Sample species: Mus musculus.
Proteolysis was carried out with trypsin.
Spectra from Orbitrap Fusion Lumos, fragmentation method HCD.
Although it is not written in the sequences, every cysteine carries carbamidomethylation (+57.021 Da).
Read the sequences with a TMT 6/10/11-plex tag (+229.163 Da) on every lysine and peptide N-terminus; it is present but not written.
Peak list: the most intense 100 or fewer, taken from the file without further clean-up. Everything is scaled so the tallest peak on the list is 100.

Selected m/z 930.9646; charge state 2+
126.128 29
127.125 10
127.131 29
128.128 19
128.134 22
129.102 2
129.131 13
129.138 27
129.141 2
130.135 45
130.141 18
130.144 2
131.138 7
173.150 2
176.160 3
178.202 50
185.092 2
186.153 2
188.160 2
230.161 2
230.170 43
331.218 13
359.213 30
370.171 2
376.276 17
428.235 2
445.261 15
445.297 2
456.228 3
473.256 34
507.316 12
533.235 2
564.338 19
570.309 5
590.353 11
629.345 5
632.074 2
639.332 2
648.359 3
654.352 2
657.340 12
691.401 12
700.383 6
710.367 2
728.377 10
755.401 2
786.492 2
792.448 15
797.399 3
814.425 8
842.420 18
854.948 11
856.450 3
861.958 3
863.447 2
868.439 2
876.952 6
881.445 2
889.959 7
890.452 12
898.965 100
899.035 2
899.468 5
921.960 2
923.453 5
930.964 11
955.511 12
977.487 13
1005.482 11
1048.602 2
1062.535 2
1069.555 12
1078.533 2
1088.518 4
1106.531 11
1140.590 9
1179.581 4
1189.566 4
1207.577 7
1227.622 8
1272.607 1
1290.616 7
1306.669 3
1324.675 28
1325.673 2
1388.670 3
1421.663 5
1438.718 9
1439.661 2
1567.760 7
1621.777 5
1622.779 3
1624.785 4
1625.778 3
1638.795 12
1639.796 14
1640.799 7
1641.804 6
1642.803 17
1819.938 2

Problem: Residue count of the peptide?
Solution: Its length is 12 residues.

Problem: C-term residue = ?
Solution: Lysine (K)

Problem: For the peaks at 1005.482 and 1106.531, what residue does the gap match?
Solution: The spacing comes out at 101.049. That corresponds to threonine (T), residue mass 101.048.

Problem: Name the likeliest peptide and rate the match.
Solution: ENPSANYTTM(ox)MK (0.98)

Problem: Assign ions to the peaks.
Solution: precursor-CH4SO²⁺ 898.965; reporter ion 130.135; whole tag 230.170; b2 473.256; b1 359.213; reporter ion 127.131; reporter ion 126.128; y10-CH4SO 1324.675; reporter ion 129.138; reporter ion 128.134; reporter ion 128.128; b6 842.420; reporter ion 130.141; y1 376.276; y5-CH4SO 792.448; a2 445.261; a1 331.218; a7 977.487; reporter ion 129.131; y4-CH4SO 691.401; b4 657.340; y7-CH4SO 1069.555; y2 507.316; y6-CH4SO 955.511; b8 1106.531; precursor²⁺ 930.964; y3-CH4SO 590.353; b7 1005.482; b5 728.377; reporter ion 127.125; y8-CH4SO 1140.590; y11-CH4SO 1438.718; a6 814.425; y9-CH4SO 1227.622; reporter ion 131.138; b9 1207.577; b10-CH4SO 1290.616; a5 700.383; a4 629.345; b3 570.309; b11-CH4SO 1421.663; precursor-CH4SO²⁺ M+1 899.468; b8-H2O 1088.518; b9-H2O 1189.566; a9 1179.581; y10 1388.670; y5 856.450; b2-NH3 456.228; y4 755.401; a8 1078.533; int. NPSA 370.171; b4-H2O 639.332; reporter ion 130.144; precursor-H2O²⁺ 921.960; y3 654.352; int. PSANY 533.235; b5-H2O 710.367; y10-CH4SO M+1 1325.673; reporter ion 129.141

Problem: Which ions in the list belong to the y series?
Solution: y1, y2, y3, y4, y5 and y10.

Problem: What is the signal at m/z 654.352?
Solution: The signal at m/z 654.352 corresponds to y3, namely the last 3 residues (MMK), charge 1+.